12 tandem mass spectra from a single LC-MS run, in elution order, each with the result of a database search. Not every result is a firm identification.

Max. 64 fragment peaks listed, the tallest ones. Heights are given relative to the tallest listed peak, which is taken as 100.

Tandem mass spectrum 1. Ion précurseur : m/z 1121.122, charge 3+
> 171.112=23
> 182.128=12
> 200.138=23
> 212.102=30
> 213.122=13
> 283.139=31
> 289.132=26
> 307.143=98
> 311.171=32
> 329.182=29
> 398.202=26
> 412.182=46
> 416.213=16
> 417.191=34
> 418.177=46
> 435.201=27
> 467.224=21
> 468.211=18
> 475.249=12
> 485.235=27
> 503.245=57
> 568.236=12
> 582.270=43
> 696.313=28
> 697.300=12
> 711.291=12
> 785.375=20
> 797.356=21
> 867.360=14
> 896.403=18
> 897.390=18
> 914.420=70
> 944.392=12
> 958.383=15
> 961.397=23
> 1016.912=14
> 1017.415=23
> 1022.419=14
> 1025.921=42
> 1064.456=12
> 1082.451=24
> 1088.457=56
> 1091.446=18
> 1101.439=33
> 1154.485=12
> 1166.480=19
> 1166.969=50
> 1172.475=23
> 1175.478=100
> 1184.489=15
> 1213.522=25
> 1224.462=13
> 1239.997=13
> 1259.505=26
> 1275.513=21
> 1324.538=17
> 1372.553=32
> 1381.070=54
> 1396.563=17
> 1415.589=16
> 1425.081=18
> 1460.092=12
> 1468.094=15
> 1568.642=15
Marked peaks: 307.143 = y2 +C[+57.0215]K; 435.201 = y3 +Q; 582.270 = y4 +F; 696.313 = y5 +N; 797.356 = y6 +T; 1101.439 = y9 +GSC[+57.0215]; 1172.475 = y10 +A; 1259.505 = y11 +S; 1396.563 = y12 +H; 1224.462 = y21^2+; 200.138 = b2 +KA; 329.182 = b3 +E; 416.213 = b4 +S; 503.245 = b5 +S; 785.375 = b8 +PNA; 914.420 = b9 +E; 1213.522 = b12 +PSD; 289.132 = y2-H2O; 417.191 = y3-H2O; 418.177 = y3-NH3; 1154.485 = y10-H2O; 961.397 = y17-H3PO4^2+; 1025.921 = y18-H3PO4^2+; 1175.478 = y21-H3PO4^2+; 1239.997 = y22-H3PO4^2+; 1275.513 = y23-H3PO4^2+; 1381.070 = y25-H3PO4^2+; 1468.094 = y27-H3PO4^2+; 182.128 = b2-H2O; 311.171 = b3-H2O; 398.202 = b4-H2O; 485.235 = b5-H2O; 896.403 = b9-H2O; 897.390 = b9-NH3; 475.249 = a5; 1088.457 = p-H3PO4^3+; 212.102 = internal PN; 283.139 = internal PNA; 412.182 = internal PNAE
First choice: KAESSPNAEPSDEGNS[+79.9663]REHSAGSC[+57.0215]TNFQC[+57.0215]K (highly likely, 95%)
Modifications: phosphorylation on S16, carbamidomethylation on C24 and carbamidomethylation on C29
Calculated monoisotopic mass: 3360.3409 Da
Neutral mass: 3360.344 Da
Order not shown by the fragments: K1-A2, P6-A8, P10-D12, E13-E18, G22-C24, C29-K30

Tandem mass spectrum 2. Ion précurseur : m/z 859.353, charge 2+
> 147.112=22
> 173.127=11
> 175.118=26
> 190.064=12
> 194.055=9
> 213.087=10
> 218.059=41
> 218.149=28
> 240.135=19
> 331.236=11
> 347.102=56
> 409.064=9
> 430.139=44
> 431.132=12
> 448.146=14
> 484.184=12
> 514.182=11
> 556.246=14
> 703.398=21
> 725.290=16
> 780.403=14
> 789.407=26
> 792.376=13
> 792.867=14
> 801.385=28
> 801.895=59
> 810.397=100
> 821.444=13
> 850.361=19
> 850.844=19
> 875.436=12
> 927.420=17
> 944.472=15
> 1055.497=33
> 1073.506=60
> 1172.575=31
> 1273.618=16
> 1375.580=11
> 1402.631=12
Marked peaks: 147.112 = y1 +K; 218.149 = y2 +A; 331.236 = y3 +L; 703.398 = y6 +EKD; 875.436 = y8 +GD; 218.059 = b2 +C[+57.0215]G; 347.102 = b3 +E; 448.146 = b4 +T; 801.385 = y7-NH3; 944.472 = y9-H3PO4; 1073.506 = y10-H3PO4; 1172.575 = y11-H3PO4; 1273.618 = y12-H3PO4; 430.139 = b4-H2O; 190.064 = a2; 850.844 = p-NH3^2+
First choice: C[+57.0215]GETVES[+79.9663]GDEKDLAK (almost certain, 99%)
Modifications: carbamidomethylation on C1 and phosphorylation on S7
Calculated monoisotopic mass: 1716.6914 Da
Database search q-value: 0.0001
Neutral mass: 1716.691 Da
Order not shown by the fragments: C1-G2, V5-S7, G8-D9, E10-D12

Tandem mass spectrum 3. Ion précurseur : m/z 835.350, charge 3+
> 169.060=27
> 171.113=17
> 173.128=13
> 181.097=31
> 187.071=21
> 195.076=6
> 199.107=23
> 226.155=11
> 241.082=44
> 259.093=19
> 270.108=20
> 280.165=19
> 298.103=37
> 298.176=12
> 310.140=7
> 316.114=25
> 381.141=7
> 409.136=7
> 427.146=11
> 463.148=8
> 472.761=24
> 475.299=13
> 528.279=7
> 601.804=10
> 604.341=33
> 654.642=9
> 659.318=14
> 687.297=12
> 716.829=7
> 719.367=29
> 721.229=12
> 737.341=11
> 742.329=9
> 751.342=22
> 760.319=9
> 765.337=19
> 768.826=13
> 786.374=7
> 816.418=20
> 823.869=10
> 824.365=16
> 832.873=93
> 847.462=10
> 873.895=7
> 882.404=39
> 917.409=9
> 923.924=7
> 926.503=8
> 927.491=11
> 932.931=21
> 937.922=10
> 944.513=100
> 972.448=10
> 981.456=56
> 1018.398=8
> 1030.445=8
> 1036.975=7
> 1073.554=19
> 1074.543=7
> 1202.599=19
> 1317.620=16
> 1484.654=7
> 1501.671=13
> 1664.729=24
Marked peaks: 475.299 = y4; 604.341 = y5 +E; 719.367 = y6 +D; 847.462 = y7 +K; 944.513 = y8 +P; 472.761 = y8^2+; 1073.554 = y9 +E; 1202.599 = y10 +E; 601.804 = y10^2+; 1317.620 = y11 +D; 659.318 = y11^2+; 716.829 = y12^2+ +D; 1030.445 = y17^2+; 187.071 = b2 +EG; 316.114 = b3 +E; 742.329 = b7; 926.503 = y8-H2O; 927.491 = y8-NH3; 528.279 = y9-H2O^2+; 1501.671 = y13-H3PO4; 751.342 = y13-H3PO4^2+; 1664.729 = y14-H3PO4; 832.873 = y14-H3PO4^2+; 882.404 = y15-H3PO4^2+; 932.931 = y16-H3PO4^2+; 981.456 = y17-H3PO4^2+; 169.060 = b2-H2O; 298.103 = b3-H2O; 427.146 = b4-H2O; 171.113 = internal PT-CO; 181.097 = internal PT-H2O; 199.107 = internal PT; 226.155 = internal PK; 241.082 = internal EE-H2O; 259.093 = internal EE; 280.165 = internal PTV-H2O; 298.176 = internal PTV
First choice: EGEEPTVYS[+79.9663]DDEEPKDETARK (almost certain, 99%)
Modifications: phosphorylation on S9
Calculated monoisotopic mass: 2503.0276 Da
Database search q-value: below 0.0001
Neutral mass: 2503.028 Da
Order not shown by the fragments: E1-G2, P5-V7, Y8-S9, T18-K21

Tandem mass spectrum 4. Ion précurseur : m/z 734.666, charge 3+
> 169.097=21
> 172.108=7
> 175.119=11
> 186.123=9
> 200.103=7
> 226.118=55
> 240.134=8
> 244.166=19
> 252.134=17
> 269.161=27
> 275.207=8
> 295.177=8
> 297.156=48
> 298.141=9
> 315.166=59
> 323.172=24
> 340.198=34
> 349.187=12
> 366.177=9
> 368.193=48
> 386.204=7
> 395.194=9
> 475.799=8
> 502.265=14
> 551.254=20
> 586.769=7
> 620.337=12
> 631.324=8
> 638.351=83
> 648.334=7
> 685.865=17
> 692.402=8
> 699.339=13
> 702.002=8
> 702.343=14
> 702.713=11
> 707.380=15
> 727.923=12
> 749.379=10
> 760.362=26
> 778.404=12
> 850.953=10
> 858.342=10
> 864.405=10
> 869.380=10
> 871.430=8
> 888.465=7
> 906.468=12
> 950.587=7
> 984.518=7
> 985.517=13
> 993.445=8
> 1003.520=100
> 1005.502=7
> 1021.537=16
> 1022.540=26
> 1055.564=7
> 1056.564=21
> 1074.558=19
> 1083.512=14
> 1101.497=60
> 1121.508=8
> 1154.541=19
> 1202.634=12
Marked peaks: 275.207 = y2 +KK; 648.334 = y6; 749.379 = y7 +T; 864.405 = y8 +D; 993.445 = y9 +E; 1121.508 = y11 +GA; 702.002 = p-H3PO4^3+; 1101.497 = p^2+
First choice: KLEEALS[+79.9663]TEGAEDTGNSDKK (about even, 60%) or KLEEALST[+79.9663]EGAEDTGNSDKK (less likely, 30%)
The fragments leave the site open.
Neutral mass: 2200.976 Da

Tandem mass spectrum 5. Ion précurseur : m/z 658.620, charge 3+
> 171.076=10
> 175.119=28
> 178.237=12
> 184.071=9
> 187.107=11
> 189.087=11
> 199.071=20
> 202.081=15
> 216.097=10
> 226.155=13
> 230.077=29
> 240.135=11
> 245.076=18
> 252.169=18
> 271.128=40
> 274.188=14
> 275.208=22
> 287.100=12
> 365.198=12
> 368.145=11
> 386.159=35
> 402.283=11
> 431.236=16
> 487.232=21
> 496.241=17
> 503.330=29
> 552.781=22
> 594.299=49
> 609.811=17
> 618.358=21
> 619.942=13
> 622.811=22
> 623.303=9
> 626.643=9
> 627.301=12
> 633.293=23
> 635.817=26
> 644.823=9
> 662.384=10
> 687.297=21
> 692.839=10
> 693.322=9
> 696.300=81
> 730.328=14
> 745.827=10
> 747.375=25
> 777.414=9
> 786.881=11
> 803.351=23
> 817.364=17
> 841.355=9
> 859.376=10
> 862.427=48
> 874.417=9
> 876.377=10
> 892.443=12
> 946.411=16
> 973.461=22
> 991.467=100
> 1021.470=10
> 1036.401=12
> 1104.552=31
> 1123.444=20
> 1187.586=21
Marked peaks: 175.119 = y1 +R; 431.236 = y4 +QGA; 633.293 = y6 +SD; 876.377 = y8 +EN; 1036.401 = y9 +C[+57.0215]; 1123.444 = y10 +S; 216.097 = b2 +QS; 199.071 = b2-NH3
First choice: QSS[+79.9663]KNLLSC[+57.0215]ENSDQGAR (highly likely, 85%) or something unlisted (less likely, 15%)
Modifications: phosphorylation on S3 and carbamidomethylation on C9
Calculated monoisotopic mass: 1972.8310 Da
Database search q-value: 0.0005
Neutral mass: 1972.838 Da
Order not shown by the fragments: Q1-S2, S3-L7, E10-N11, S12-D13, Q14-A16

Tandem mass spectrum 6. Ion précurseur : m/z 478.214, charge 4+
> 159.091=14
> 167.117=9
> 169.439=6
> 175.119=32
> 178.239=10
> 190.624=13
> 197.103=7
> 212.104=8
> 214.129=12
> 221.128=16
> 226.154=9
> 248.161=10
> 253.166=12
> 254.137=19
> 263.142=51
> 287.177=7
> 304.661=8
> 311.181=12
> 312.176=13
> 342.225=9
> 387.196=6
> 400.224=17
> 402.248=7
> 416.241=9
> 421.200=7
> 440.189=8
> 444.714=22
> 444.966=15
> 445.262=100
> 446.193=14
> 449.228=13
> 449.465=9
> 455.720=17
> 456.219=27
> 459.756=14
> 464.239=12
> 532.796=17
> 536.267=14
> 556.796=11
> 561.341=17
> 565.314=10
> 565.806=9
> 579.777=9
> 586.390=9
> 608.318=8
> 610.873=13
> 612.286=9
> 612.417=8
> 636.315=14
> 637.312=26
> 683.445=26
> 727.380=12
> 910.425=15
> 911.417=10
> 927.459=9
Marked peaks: 175.119 = y1 +R; 312.176 = y2 +H; 536.267 = y4 +SH; 637.312 = y5 +T; 910.425 = y7 +SW; 455.720 = y7^2+; 579.777 = y9^2+ +TF; 387.196 = b3 +RTE; 456.219 = b4-H3PO4; 159.091 = imm. W
First choice: RTES[+79.9663]PTTFSWTSHHR (highly likely, 90%)
Modifications: phosphorylation on S4
Calculated monoisotopic mass: 1908.8268 Da
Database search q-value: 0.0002
Neutral mass: 1908.827 Da
Order not shown by the fragments: R1-E3, S4-T6, T7-F8, S9-W10, S12-H13

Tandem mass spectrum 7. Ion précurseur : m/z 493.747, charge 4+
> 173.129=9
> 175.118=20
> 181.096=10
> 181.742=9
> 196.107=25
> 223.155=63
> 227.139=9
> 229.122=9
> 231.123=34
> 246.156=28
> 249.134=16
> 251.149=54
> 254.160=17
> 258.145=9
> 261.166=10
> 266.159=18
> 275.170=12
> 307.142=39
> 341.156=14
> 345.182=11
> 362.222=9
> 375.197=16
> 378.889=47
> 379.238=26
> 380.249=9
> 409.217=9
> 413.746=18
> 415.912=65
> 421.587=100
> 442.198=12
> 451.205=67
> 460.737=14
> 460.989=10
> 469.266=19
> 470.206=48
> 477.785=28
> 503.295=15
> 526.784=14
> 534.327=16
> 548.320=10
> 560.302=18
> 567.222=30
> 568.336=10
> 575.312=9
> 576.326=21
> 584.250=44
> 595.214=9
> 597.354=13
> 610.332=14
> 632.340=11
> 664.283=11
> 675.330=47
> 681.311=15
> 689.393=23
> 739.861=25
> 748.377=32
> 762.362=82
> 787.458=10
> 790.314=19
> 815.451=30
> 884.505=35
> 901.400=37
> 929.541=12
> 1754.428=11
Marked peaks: 307.142 = y2 +C[+57.0215]K; 470.206 = y3 +Y; 584.250 = y4 +N; 681.311 = y5 +P; 341.156 = y5^2+; 266.159 = b2 +KH; 477.785 = b8^2+; 534.327 = b9^2+ +L; 567.222 = y4-NH3; 664.283 = y5-NH3; 748.377 = y13-H3PO4^2+; 249.134 = b2-NH3; 362.222 = b3-NH3; 469.266 = b8-NH3^2+; 597.354 = b11-H3PO4^2+; 576.326 = internal PRPPQ
First choice: KHIPRPPQLGS[+79.9663]PNYC[+57.0215]K (almost certain, 99%)
Modifications: phosphorylation on S11 and carbamidomethylation on C15
Calculated monoisotopic mass: 1970.9550 Da
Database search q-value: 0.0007
Neutral mass: 1970.959 Da
Order not shown by the fragments: K1-H2, I3-Q8, G10-S11, C15-K16

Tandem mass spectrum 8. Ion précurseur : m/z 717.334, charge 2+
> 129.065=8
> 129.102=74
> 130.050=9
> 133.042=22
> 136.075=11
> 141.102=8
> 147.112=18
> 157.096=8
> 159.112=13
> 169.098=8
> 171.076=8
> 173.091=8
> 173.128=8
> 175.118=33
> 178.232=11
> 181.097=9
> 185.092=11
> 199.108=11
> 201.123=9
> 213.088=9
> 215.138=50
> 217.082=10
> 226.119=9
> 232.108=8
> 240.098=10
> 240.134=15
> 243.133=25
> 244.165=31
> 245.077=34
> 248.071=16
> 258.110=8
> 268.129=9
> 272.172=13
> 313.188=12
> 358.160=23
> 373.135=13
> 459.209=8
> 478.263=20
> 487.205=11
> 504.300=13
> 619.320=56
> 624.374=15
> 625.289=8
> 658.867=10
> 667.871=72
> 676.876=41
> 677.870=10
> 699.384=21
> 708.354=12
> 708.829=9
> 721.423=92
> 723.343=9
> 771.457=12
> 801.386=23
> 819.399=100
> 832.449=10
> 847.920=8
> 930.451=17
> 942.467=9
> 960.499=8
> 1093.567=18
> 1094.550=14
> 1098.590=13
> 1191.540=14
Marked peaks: 147.112 = y1 +K; 244.165 = y2 +P; 625.289 = y5 +TLS[+79.9663]; 819.399 = y7 +PP; 243.133 = b2 +LE; 358.160 = b3 +D; 487.205 = b4 +E; 129.102 = y1-H2O; 313.188 = y3-H3PO4; 624.374 = y6-H3PO4; 721.423 = y7-H3PO4; 801.386 = y7-H2O; 215.138 = a2; 459.209 = a4; 373.135 = internal DEQ
First choice: LEDEQPPTLS[+79.9663]PK (highly likely, 95%)
Modifications: phosphorylation on S10
Calculated monoisotopic mass: 1432.6487 Da
Neutral mass: 1432.653 Da
Order not shown by the fragments: L1-E2, T8-S10

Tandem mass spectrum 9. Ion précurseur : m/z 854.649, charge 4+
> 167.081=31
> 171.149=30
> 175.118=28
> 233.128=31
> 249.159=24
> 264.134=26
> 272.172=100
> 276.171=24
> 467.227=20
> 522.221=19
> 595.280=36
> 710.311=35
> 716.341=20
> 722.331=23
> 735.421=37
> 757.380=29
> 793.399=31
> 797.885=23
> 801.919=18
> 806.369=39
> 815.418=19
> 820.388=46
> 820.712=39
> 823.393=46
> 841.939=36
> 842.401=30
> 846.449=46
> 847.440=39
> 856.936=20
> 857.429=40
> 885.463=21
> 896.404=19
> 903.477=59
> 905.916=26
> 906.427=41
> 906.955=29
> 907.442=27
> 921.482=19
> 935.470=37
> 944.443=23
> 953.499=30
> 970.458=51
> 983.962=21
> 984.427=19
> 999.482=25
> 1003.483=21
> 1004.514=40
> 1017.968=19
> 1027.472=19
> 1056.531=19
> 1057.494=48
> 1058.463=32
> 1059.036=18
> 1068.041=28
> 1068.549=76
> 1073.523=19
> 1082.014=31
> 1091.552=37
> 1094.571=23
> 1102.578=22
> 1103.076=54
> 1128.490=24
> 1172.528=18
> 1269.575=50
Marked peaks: 175.118 = y1 +R; 272.172 = y2 +P; 944.443 = y8; 276.171 = b2 +KF; 806.369 = b14^2+; 905.916 = b16^2+ +AQ; 983.962 = b18^2+ +VG; 846.449 = y8-H3PO4; 903.477 = y9-H3PO4; 984.427 = y9-NH3; 1004.514 = y10-H3PO4; 1091.552 = y11-H3PO4; 757.380 = b14-H3PO4^2+; 856.936 = b16-H3PO4^2+
First choice: KFSLQERPAGS[+79.9663]C[+57.0215]LGAQVGPYSTGPASHIS[+79.9663]PR (about even, 40%) or KFS[+79.9663]LQERPAGSC[+57.0215]LGAQVGPYSTGPASHIS[+79.9663]PR (less likely, 35%) or KFSLQERPAGS[+79.9663]C[+57.0215]LGAQVGPYSTGPAS[+79.9663]HISPR (less likely, 10%) or KFS[+79.9663]LQERPAGSC[+57.0215]LGAQVGPYSTGPAS[+79.9663]HISPR (less likely, 5%)
The fragments leave the site open.
Neutral mass: 3414.567 Da

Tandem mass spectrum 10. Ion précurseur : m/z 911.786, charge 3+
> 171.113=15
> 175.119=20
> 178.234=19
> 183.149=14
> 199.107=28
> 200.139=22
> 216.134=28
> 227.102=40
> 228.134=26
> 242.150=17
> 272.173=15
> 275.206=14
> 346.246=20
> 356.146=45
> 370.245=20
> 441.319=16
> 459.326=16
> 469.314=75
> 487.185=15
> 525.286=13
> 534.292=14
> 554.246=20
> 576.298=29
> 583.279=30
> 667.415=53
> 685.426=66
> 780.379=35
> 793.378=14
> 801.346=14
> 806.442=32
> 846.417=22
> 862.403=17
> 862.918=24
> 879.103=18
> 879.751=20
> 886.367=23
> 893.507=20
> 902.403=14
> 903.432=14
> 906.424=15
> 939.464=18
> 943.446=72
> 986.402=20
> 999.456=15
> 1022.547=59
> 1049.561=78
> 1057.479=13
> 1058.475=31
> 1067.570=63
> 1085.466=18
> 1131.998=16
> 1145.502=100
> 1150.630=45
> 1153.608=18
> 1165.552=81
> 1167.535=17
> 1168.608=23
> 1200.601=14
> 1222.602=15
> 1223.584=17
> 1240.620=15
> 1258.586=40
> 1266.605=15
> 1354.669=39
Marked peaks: 275.206 = y2 +KK; 346.246 = y3 +A; 459.326 = y4 +L; 685.426 = y6 +PE; 939.464 = y8 +SS[+79.9663]; 1165.552 = y10 +PE; 583.279 = y10^2+; 1266.605 = y11 +T; 370.245 = b3 +KLQ; 469.314 = b4 +V; 667.415 = b6 +PT; 893.507 = b8 +PE; 1022.547 = b9 +E; 1153.608 = b10 +M; 1240.620 = b11 +S; 1354.669 = b12 +N; 441.319 = y4-H2O; 1067.570 = y10-H3PO4; 534.292 = y10-H3PO4^2+; 1168.608 = y11-H3PO4; 1222.602 = b11-H2O; 1223.584 = b11-NH3; 356.146 = internal PEE; 487.185 = internal PEEM; 554.246 = internal PTPEE
First choice: KLQVPTPEEMSNLTPESS[+79.9663]PELAKK (highly likely, 85%) or KLQVPTPEEMSNLTPES[+79.9663]SPELAKK (less likely, 15%)
The fragments leave the site open.
Modifications: phosphorylation on S18
Calculated monoisotopic mass: 2732.3344 Da
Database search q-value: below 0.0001
Neutral mass: 2732.336 Da
Order not shown by the fragments: K1-Q3, P5-T6, P7-E8, P15-E16, S17-S18, P19-E20

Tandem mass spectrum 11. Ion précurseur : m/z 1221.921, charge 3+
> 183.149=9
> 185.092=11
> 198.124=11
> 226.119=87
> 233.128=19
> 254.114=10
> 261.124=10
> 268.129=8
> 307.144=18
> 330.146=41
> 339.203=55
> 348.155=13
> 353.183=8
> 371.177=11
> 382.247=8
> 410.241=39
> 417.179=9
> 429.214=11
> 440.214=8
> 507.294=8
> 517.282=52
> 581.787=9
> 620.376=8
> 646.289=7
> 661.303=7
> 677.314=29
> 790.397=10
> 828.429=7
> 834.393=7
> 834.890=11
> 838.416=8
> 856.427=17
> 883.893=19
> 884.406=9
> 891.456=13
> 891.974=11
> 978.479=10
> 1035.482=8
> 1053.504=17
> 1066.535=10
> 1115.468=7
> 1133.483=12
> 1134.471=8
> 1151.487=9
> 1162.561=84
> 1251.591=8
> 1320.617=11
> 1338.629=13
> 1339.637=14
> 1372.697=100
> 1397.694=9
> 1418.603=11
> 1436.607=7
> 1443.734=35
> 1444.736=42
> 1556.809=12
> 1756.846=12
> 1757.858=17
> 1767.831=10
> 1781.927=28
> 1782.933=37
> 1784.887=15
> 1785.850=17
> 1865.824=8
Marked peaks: 307.144 = y2 +C[+57.0215]K; 517.282 = y4 +PI; 677.314 = y5 +C[+57.0215]; 790.397 = y6 +L; 891.456 = y7 +T; 978.479 = y8 +S; 1162.561 = y10 +PS; 581.787 = y10^2+; 1372.697 = y12 +PL; 1443.734 = y13 +A; 1556.809 = y14 +I; 1781.927 = y16 +PQ; 185.092 = b2 +SP; 1151.487 = b11; 1436.607 = b14 +PTS; 1251.591 = b24^2+; 254.114 = b3-H2O; 353.183 = b4-H2O; 440.214 = b5-H3PO4; 1053.504 = b11-H3PO4; 1338.629 = b14-H3PO4; 1418.603 = b14-H2O; 1865.824 = b18-NH3; 198.124 = internal PQ-CO; 226.119 = internal PQ; 233.128 = internal PY-CO; 261.124 = internal PY; 330.146 = internal SPY-H2O; 339.203 = internal PQI; 348.155 = internal SPY; 371.177 = internal LC[+57.0215]P; 410.241 = internal PQIA; 507.294 = internal PQIAP; 620.376 = internal PQIAPL; 646.289 = internal PSSTLC[+57.0215]; 1339.637 = b14-H3PO4 isotope; 1444.736 = y13 isotope; 1782.933 = y16 isotope
First choice: SPSVS[+79.9663]PDRGSTPTSPYSVPQIAPLPSSTLC[+57.0215]PIC[+57.0215]K (about even, 60%) or SPS[+79.9663]VSPDRGSTPTSPYSVPQIAPLPSSTLC[+57.0215]PIC[+57.0215]K (less likely, 15%) or S[+79.9663]PSVSPDRGSTPTSPYSVPQIAPLPSSTLC[+57.0215]PIC[+57.0215]K (less likely, 5%) or SPSVSPDRGST[+79.9663]PTSPYSVPQIAPLPSSTLC[+57.0215]PIC[+57.0215]K (less likely, 5%) or something unlisted (less likely, 15%)
The fragments leave the site open.
Neutral mass: 3662.741 Da

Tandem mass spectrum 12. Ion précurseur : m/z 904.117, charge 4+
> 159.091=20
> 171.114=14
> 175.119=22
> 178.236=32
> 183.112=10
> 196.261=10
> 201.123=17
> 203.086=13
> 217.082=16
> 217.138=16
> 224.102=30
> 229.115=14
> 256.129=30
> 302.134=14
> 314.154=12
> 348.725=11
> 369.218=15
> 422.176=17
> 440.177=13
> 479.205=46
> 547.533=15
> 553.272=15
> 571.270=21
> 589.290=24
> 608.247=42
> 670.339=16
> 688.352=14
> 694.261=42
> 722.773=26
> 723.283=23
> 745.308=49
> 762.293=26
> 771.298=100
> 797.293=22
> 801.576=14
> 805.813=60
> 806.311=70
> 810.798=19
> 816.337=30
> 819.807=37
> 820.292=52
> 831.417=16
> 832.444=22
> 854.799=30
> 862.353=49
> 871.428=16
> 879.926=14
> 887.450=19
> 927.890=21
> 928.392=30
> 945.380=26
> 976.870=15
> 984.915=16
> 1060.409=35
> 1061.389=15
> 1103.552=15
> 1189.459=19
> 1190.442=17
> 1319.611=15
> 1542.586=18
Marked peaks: 175.119 = y1 +R; 422.176 = y3 +C[+57.0215]S; 479.205 = y4 +G; 608.247 = y5 +E; 745.308 = y6 +H; 816.337 = y7 +A; 945.380 = y8 +E; 1060.409 = y9 +D; 1189.459 = y10 +E; 440.177 = y11^3+ +E; 820.292 = y14^2+ +PGS[+79.9663]; 589.290 = b6; 688.352 = b7 +V; 1103.552 = b11; 1319.611 = b13 +SE; 694.261 = y12-H3PO4^2+; 722.773 = y13-H3PO4^2+; 771.298 = y14-H3PO4^2+; 854.799 = y15-H3PO4^2+; 976.870 = y17-H3PO4^2+; 256.129 = b3-H2O; 571.270 = b6-H2O; 670.339 = b7-H2O; 871.428 = b9-H2O; 183.112 = internal SL-H2O; 201.123 = internal SL; 217.082 = internal SE; 302.134 = internal VSD
First choice: SSVSDLVNSLTSEMLMLS[+79.9663]PGS[+79.9663]EEDEAHEGC[+57.0215]SR (almost certain, 99%)
Modifications: phosphorylation on S18, phosphorylation on S21 and carbamidomethylation on C30
Calculated monoisotopic mass: 3612.4344 Da
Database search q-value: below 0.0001
Neutral mass: 3612.439 Da
Order not shown by the fragments: S1-L6, N8-T11, S12-E13, M14-S18, P19-S21, C30-S31

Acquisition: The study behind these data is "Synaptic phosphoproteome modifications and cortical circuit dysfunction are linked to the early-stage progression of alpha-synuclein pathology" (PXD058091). The specimen is from Mus musculus. Digested with trypsin. Acquisition: HCD on Orbitrap Fusion Lumos.